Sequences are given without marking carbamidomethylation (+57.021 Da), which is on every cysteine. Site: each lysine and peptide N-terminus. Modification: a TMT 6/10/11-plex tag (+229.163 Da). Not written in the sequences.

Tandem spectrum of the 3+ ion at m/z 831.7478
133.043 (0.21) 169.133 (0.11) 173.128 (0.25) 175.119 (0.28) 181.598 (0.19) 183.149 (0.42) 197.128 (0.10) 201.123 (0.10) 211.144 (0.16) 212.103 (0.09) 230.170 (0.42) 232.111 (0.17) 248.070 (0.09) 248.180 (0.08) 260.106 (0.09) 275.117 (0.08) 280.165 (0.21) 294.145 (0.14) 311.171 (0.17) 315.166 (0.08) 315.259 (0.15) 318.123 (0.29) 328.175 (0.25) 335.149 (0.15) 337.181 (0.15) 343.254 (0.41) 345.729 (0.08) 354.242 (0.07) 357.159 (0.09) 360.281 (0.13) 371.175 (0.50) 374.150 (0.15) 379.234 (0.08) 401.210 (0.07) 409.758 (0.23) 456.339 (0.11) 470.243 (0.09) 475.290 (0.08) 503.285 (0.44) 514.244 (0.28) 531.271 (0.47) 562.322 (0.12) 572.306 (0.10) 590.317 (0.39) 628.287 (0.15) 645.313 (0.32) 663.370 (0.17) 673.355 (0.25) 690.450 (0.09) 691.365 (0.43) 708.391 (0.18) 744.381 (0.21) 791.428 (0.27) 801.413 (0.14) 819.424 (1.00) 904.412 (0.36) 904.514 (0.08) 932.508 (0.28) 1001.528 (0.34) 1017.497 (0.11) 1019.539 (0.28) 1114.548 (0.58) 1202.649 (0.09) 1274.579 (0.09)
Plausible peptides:
  LCSTQLSLSCPLCVNPVCR, 99%
Modified residues: only the fixed ones; Chemical formula: C100[13C]4H178N29[15N]O32S4; Monoisotopic mass: 2492.2211 Da; Precursor mass error: +0.2 ppm; Bonds covered: 16 of 18; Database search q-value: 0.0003; Protein: Ferrochelatase (Fech, A0A8I6GEM4); Position in protein: 424-442; Protein's organism: Rattus norvegicus; Observed mass: 2492.222 Da; Stretches of unproven order: L8-S9, P16-V17
Marked peaks: 133.043 C(cam) immonium | 169.133 internal-PV-CO | 173.128 internal-LS-CO | 175.119 y1 | 183.149 internal-PL-CO | 197.128 internal-PV | 201.123 internal-LS | 211.144 internal-PL | 212.103 internal-NP | 230.170 intact tag | 232.111 internal-CV-CO | 248.070 internal-CS | 260.106 internal-CV | 311.171 internal-VNP | 315.259 a1 | 318.123 y2-NH3 | 335.149 y2 | 343.254 b1 | 357.159 internal-PVC | 371.175 internal-CPL | 374.150 internal-CVN | 470.243 internal-PLCV | 475.290 a2 | 503.285 b2 | 514.244 y4-NH3 | 531.271 y4 | 562.322 a3 | 572.306 b3-H2O | 590.317 b3 | 628.287 y5-NH3 | 645.313 y5 | 663.370 a4 | 673.355 b4-H2O | 691.365 b4 | 744.381 y6 | 791.428 a5 | 801.413 b5-H2O | 819.424 b5 | 904.412 y7 | 904.514 a6 | 932.508 b6 | 1001.528 b7-H2O | 1017.497 y8 | 1019.539 b7 | 1114.548 y9 | 1274.579 y10

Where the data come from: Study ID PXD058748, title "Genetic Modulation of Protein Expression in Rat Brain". Organism of origin: Rattus norvegicus. Recorded for this sample: material: whole brain. Digestion was done with trypsin. Acquired on Orbitrap Fusion with HCD.